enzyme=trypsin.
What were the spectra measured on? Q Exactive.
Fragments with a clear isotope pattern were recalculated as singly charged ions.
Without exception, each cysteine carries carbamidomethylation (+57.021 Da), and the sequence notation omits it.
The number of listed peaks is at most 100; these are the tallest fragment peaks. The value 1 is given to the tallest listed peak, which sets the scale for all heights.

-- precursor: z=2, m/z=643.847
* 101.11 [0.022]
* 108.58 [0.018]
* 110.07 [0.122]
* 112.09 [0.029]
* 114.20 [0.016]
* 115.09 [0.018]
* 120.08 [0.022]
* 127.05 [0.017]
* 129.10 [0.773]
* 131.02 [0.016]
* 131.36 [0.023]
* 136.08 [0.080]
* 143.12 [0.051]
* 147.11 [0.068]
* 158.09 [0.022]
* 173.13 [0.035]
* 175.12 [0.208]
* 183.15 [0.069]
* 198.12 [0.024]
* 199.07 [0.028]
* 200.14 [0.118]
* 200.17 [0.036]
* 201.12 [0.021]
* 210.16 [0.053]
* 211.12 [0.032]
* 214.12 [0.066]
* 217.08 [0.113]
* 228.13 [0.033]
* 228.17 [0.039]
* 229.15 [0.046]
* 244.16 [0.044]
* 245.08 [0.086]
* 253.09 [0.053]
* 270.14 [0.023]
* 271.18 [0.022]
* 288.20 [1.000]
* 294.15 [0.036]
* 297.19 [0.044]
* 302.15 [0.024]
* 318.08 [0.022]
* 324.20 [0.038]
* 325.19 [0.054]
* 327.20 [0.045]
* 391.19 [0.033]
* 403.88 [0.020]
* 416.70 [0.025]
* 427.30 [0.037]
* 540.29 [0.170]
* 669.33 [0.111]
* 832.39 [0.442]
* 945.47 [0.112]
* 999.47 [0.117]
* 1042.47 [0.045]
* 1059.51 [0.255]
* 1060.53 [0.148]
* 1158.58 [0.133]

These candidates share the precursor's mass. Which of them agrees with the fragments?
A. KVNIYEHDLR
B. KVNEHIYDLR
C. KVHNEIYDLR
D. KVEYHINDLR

Candidate A.

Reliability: confident
Marked peaks:
  101.11 a1
  110.07 Imm-H
  112.09 Imm-R-NH3
  136.08 Imm-Y
  158.09 y1-NH3
  175.12 y1
  200.14 int(NI-CO)
  200.17 a2
  210.16 b2-H2O
  214.12 int(VN)
  228.13 int(NI)
  228.17 b2
  253.09 int(HD)
  271.18 y2-NH3
  288.20 y2
  324.20 b3-H2O
  325.19 b3-NH3
  327.20 int(VNI)
  391.19 int(NIY)
  416.70 y6²⁺
  540.29 y4
  669.33 y5
  832.39 y6
  945.47 y7
  999.47 b8
  1042.47 y8-NH3
  1059.51 y8
  1158.58 y9